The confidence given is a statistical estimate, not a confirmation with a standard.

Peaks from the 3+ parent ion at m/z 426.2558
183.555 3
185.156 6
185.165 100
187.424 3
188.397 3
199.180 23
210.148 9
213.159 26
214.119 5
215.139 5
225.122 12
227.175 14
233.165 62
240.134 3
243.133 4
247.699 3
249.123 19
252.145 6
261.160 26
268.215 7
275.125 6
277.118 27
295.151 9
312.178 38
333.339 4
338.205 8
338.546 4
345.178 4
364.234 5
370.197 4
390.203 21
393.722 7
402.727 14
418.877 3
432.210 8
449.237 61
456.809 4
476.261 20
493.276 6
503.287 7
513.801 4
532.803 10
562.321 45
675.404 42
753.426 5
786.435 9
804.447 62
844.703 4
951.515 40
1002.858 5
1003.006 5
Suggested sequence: VILFELLHHR (high)
Modifications: none
Molecular formula: C61H97N17O13
Calculated monoisotopic mass: 1275.7452 Da
Precursor error: +0.3 ppm
Source protein: Uncharacterized protein (CT1304, Q8KCV6)
Position in protein: 128-137
Organism: Chlorobaculum tepidum
Neutral mass: 1275.746 Da
Order taken from the database: V1-I2, H9-R10
Fragment annotation: 185.17 = a2, 233.17 = internal LF-CO, 804.45 = y6, 449.24 = y3, 562.32 = y4, 675.40 = y5, 951.52 = y7, 312.18 = y2, 277.12 = internal FE, 261.16 = internal LF, 213.16 = b2, 199.18 = internal IL-CO, 390.20 = internal LFE, 476.26 = y7++, 249.12 = internal FE-CO, 227.18 = internal IL, 402.73 = y6++, 225.12 = y3++, 532.80 = y8++, 295.15 = y2-NH3, 786.44 = y6-H2O, 432.21 = y3-NH3, 338.21 = y5++, 393.72 = y6-H2O++, 503.29 = internal ILFE, 493.28 = internal ELLH, 275.13 = internal HH, 215.14 = internal EL-CO, 364.23 = internal LLH, 243.13 = internal EL

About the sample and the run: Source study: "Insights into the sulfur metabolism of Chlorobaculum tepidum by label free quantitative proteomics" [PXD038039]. Species of origin: Chlorobaculum tepidum TLS. The sample: material: whole cell lysate; time: 20 hours post incubation. The peptides result from digestion with trypsin. The method of fragmentation was HCD.